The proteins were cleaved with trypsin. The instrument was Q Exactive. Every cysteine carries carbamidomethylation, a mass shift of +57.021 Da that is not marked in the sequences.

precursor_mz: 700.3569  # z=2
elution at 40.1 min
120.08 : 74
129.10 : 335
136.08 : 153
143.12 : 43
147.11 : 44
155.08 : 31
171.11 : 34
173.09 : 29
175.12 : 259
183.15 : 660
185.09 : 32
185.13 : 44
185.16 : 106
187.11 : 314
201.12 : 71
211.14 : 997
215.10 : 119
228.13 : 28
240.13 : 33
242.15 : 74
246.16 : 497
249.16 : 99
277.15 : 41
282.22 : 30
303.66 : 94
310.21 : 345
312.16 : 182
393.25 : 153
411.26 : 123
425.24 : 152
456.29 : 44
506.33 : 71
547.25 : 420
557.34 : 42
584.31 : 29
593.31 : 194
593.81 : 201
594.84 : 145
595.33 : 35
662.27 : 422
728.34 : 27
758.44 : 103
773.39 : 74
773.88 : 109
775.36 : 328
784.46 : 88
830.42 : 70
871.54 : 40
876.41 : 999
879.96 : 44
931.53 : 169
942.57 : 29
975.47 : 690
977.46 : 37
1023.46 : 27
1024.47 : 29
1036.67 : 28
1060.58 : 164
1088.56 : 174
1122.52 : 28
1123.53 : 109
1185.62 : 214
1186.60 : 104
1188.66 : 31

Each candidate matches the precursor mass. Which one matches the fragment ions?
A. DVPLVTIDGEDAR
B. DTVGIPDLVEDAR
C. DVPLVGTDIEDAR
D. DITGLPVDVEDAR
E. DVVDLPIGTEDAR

Option A, DVPLVTIDGEDAR. Ion matches (b and y): 13 for A, 2 for B, 10 for C, 2 for D and 5 for E.

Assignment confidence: very high, 99%
Assigned peaks: 175.12 = y1+; 183.15 = PL-CO internal; 187.11 = a2+; 201.12 = VT internal; 211.14 = PL internal; 215.10 = b2+; 246.16 = y2+; 310.21 = VPL internal; 312.16 = b3+; 411.26 = PLVT internal; 425.24 = b4+; 547.25 = y5+; 584.31 = y11-H2O++; 593.31 = y11++; 593.81 = y11++ M+1; 662.27 = y6+; 775.36 = y7+; 876.41 = y8+; 975.47 = y9+; 1088.56 = y10+; 1185.62 = y11+